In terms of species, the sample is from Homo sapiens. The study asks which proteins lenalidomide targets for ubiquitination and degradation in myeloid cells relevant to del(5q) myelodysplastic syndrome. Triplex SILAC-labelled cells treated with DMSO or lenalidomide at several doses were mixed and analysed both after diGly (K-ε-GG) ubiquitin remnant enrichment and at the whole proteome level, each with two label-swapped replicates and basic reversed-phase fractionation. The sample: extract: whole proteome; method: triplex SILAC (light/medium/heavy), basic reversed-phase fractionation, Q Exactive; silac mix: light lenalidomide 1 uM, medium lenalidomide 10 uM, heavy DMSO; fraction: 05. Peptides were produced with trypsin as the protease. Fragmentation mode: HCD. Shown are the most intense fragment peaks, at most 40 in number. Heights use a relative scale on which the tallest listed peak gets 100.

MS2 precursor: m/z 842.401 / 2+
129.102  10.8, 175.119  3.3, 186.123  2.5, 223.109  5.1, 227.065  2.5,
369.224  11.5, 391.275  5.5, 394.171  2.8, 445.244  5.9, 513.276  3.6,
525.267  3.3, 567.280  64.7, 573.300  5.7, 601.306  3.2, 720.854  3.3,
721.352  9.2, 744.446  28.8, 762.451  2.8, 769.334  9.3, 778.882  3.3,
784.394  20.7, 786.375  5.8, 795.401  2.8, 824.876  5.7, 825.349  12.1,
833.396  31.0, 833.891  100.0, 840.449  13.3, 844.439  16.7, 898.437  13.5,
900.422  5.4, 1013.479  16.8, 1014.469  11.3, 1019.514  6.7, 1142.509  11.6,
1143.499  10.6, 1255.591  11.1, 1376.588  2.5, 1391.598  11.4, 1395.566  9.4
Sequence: QN(+0.98)GKLEDNPSSGSPPR (confident, 99%)
PTMs: deamidation on N2
Chemical formula: C68H110N22O28
Share of listed intensity explained: 49%
Protein match: CTD small phosphatase-like protein 2 (CTDSPL2, Q05D32)
Protein's organism: Homo sapiens
Precursor neutral mass: 1682.787 Da
Peak identities:
mz,ion
175.119,y1
186.123,internal GK
227.065,b2-NH3
369.224,y3
513.276,y5
525.267,b5-NH3
720.854,y14^2+
769.334,b7-NH3
784.394,y8
786.375,b7
833.396,prec-H2O^2+
833.891,prec-NH3^2+
898.437,y9
1013.479,y10
1142.509,y11
1255.591,y12